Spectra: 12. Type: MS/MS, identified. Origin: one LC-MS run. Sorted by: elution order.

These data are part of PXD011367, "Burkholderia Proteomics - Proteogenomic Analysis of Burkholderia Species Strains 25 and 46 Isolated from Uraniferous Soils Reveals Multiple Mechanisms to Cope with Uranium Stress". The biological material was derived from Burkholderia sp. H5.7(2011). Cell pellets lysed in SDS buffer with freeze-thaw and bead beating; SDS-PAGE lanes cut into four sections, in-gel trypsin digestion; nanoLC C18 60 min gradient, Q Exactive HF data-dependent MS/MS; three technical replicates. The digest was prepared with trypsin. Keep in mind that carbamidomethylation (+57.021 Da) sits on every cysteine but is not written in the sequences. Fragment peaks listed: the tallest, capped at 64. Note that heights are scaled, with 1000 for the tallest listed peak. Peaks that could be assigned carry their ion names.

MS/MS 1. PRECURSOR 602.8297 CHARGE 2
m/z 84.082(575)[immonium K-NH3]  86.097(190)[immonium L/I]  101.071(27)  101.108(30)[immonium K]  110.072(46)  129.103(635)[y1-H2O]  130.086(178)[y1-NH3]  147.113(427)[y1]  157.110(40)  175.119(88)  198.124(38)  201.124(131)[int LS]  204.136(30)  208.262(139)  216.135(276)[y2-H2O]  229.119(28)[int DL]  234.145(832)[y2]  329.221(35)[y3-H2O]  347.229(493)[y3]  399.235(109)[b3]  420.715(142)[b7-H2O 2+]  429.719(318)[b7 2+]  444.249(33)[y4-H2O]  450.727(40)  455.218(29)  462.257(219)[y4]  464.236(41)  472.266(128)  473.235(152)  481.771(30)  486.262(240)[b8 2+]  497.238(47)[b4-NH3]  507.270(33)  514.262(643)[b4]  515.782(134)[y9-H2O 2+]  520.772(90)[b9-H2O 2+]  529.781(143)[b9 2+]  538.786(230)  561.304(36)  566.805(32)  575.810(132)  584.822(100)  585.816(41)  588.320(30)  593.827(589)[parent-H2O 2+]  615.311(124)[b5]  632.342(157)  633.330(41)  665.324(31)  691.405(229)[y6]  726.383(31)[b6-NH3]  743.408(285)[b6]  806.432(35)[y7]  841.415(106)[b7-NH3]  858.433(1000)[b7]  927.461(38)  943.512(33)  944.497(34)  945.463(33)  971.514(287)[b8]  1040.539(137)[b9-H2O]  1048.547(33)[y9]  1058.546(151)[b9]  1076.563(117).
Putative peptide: RIEDTKDLSK [confident]

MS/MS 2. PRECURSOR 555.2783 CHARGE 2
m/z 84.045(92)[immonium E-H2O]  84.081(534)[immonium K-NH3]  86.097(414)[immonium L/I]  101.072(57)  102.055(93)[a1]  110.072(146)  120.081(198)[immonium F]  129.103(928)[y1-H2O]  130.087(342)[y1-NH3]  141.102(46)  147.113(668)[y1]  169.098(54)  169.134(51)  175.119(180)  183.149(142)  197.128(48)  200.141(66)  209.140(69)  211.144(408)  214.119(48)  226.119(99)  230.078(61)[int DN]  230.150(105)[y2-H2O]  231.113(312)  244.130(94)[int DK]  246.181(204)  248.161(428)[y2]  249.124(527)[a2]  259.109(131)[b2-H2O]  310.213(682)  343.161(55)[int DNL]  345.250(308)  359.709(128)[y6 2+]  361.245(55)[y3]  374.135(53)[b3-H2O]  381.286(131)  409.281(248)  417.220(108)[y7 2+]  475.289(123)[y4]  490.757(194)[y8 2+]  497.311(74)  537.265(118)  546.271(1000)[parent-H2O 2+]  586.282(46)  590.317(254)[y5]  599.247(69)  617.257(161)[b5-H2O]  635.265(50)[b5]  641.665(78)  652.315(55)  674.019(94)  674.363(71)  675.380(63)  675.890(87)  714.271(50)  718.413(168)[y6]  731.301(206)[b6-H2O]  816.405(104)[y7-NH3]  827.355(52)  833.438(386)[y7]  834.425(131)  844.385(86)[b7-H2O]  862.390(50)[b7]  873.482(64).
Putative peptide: EFDKDNLTK [confident]

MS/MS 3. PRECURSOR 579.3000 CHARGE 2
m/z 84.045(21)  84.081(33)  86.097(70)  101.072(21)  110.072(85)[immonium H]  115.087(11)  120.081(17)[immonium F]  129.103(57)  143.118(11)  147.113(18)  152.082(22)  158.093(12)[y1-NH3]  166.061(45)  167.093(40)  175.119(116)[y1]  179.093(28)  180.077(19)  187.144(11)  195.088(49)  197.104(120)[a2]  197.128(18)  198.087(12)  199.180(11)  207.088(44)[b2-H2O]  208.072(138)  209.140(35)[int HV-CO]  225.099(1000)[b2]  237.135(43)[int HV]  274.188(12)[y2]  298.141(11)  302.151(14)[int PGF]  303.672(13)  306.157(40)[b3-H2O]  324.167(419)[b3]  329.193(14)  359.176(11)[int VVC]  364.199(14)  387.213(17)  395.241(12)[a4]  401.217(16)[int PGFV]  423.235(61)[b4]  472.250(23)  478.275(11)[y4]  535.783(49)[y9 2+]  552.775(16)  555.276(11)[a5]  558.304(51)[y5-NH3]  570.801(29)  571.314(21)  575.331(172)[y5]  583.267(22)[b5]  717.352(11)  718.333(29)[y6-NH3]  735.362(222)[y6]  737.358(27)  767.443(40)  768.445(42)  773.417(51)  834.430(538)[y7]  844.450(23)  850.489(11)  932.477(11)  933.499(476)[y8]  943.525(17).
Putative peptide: SHVVCPGFVR [confident]

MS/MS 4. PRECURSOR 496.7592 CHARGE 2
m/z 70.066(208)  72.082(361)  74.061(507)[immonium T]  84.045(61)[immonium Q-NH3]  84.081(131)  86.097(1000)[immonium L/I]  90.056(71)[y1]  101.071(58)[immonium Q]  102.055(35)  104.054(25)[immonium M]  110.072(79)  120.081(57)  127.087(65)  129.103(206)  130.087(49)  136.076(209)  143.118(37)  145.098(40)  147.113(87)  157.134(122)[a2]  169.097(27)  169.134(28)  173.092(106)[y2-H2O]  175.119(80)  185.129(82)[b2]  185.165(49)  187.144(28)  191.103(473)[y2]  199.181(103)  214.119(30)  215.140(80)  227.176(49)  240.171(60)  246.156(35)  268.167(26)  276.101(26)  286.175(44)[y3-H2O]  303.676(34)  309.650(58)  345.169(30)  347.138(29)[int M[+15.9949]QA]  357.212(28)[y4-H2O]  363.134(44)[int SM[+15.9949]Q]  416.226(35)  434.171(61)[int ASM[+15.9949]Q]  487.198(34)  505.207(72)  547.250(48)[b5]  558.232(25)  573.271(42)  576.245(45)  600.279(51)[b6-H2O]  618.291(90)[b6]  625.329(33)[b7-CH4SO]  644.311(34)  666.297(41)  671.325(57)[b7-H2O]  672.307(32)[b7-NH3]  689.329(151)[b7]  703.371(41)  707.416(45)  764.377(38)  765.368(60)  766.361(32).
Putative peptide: LASM[+15.9949]QAALTA [confident]

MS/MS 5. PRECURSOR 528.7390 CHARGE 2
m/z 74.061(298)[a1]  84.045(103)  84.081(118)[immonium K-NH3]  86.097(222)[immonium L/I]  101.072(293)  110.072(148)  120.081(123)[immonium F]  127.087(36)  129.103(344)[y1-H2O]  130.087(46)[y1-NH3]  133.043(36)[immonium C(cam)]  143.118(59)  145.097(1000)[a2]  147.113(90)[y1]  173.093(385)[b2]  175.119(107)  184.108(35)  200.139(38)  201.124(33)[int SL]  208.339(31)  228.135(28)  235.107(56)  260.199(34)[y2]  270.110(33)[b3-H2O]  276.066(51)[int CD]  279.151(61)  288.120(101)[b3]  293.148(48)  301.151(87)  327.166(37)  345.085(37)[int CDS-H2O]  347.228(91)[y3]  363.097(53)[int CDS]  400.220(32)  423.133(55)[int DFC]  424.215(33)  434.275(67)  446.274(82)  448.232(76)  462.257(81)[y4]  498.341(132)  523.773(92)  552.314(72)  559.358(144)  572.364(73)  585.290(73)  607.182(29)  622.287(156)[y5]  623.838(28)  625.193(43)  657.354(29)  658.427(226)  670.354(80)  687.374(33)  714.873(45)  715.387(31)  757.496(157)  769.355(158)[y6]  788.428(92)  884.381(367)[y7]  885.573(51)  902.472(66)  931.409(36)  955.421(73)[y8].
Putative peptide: TADFCDSLK [confident]
Probable second peptide in the scan: TAQVVLVATR (2+), giving 175.12 (y1), 301.15 (b3), 400.22 (b4), 446.27 (y4), 559.36 (y5), 658.43 (y6), 757.50 (y7)

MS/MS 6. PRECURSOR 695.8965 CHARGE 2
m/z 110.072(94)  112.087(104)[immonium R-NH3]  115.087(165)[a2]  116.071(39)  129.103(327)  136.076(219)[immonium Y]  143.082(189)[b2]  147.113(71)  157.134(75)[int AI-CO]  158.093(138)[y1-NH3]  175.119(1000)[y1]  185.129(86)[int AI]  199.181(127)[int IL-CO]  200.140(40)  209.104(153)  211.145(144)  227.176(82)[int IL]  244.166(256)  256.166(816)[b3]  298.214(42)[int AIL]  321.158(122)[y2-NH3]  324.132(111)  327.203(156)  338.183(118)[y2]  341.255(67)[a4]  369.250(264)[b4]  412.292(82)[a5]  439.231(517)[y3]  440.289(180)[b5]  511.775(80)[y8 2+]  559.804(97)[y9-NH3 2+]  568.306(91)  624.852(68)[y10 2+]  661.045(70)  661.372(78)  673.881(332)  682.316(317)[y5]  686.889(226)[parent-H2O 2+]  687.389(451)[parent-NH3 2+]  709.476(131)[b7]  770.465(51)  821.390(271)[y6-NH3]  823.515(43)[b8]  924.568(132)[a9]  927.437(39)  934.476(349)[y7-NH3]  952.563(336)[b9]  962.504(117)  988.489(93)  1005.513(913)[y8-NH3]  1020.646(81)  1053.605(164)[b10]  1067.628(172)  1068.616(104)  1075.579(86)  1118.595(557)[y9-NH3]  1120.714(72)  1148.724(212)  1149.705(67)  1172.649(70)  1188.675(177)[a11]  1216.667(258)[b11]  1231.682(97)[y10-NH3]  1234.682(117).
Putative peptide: AAILALRNETYR [confident]

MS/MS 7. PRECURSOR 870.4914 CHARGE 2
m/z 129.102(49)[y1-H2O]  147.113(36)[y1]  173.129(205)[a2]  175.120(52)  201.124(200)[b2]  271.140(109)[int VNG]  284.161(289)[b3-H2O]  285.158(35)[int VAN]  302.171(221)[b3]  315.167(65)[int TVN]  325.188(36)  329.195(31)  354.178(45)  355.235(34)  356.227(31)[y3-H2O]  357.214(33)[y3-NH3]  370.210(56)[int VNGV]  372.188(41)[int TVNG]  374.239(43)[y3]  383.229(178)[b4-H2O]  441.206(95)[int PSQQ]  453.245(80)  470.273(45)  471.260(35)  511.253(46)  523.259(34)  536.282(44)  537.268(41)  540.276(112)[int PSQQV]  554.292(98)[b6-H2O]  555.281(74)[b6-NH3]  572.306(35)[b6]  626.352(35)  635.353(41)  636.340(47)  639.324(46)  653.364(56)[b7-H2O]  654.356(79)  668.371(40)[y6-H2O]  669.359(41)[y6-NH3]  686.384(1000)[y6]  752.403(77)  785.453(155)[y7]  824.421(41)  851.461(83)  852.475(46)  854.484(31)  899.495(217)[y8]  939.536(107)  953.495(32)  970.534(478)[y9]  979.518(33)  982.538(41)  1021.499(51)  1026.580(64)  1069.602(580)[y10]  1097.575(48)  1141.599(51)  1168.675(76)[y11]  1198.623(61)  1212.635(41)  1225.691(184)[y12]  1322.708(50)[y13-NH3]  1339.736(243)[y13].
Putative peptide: SITVNGVVANVPSQQVK [confident]

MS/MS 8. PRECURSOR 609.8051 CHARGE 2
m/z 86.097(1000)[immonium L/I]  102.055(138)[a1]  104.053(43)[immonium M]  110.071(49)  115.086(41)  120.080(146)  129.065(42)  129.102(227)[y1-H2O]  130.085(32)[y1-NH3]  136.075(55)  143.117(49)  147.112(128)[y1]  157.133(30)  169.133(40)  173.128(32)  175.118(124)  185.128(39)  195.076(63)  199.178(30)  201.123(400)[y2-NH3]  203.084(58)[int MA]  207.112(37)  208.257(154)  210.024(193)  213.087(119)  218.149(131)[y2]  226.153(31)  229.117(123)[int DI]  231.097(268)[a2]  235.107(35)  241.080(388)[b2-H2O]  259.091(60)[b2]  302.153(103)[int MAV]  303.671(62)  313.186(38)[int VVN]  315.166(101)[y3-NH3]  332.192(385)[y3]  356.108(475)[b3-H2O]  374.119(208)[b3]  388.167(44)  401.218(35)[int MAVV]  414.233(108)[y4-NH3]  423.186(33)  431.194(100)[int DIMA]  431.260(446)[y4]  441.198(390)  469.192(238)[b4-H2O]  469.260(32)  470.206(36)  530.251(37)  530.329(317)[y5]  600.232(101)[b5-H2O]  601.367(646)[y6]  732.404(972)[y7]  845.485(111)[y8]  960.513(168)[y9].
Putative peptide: EEDIMAVVNAK [confident]

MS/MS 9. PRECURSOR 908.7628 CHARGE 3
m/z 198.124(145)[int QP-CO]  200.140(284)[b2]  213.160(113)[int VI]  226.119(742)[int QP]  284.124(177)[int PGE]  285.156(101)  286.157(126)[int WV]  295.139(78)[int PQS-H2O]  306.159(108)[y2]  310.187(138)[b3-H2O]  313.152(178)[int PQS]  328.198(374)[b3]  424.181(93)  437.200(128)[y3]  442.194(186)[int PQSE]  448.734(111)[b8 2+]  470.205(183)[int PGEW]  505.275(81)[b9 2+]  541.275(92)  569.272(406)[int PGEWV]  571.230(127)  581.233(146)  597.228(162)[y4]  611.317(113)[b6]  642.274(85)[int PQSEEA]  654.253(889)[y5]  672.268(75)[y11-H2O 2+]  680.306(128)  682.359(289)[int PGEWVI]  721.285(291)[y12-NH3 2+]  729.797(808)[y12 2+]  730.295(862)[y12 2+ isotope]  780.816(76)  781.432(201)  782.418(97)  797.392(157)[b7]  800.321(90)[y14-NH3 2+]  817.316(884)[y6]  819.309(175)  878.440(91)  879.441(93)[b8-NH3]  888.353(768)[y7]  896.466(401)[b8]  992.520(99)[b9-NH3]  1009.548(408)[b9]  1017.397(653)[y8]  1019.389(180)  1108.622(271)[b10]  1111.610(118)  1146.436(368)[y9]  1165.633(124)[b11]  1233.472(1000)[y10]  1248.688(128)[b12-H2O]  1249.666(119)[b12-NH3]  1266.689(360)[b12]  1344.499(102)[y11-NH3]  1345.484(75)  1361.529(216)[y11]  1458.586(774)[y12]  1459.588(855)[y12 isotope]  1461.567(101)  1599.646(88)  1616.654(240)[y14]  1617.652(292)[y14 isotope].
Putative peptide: AKQPGEWVIVGTPQSEEAYGCMMR [confident]

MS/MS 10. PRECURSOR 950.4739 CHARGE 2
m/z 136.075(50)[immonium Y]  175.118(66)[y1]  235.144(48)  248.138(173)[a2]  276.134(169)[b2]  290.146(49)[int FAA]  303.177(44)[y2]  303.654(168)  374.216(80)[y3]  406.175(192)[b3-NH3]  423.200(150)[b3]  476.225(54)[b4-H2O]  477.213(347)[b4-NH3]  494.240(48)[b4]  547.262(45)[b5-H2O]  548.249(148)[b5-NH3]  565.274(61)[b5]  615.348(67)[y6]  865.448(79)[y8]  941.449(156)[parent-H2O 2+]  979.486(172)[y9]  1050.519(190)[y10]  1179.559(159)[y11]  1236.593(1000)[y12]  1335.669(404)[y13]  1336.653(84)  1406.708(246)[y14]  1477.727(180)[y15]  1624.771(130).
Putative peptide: QFFAAVGEANSYGALAQR [confident]

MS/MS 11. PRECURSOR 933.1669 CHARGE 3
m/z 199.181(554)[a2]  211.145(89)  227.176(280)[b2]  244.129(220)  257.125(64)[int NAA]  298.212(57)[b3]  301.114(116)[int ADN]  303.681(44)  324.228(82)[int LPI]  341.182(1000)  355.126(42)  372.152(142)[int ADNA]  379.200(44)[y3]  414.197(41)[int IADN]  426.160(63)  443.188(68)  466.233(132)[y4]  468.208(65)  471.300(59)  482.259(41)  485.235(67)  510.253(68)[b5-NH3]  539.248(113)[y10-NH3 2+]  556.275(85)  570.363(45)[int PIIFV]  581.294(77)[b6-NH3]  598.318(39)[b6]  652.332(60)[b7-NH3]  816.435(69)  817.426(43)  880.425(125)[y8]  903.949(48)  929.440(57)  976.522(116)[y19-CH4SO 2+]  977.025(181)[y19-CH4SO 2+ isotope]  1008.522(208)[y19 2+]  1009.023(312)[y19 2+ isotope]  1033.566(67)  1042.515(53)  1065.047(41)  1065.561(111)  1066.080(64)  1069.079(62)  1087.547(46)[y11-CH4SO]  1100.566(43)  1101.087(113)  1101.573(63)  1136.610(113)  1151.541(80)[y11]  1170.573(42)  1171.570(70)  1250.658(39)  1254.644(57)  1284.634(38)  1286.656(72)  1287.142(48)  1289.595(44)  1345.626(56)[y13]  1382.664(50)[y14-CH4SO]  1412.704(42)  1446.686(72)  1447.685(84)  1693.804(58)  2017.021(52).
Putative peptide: LIADNAALPIIFVTGHGDVPM[+15.9949]AVSTMK [probable]

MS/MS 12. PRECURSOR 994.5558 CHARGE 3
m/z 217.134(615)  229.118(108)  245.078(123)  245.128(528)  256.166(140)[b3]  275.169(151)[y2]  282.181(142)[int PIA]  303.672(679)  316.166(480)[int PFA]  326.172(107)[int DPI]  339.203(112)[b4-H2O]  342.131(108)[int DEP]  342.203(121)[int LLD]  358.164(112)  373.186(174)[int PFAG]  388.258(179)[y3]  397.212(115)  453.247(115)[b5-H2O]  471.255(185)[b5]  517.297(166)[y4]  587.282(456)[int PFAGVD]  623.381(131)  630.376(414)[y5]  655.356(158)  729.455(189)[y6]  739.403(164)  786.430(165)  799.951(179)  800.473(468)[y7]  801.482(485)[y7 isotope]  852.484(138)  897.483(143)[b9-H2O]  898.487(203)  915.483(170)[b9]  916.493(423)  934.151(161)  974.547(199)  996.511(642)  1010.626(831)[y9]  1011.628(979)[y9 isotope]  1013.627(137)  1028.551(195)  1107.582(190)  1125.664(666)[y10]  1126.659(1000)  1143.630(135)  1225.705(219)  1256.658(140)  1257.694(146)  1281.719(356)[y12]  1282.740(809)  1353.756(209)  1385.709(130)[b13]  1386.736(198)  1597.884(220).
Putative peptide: ALATNPSFILLDEPFAGVDPIAVLEIQK [probable]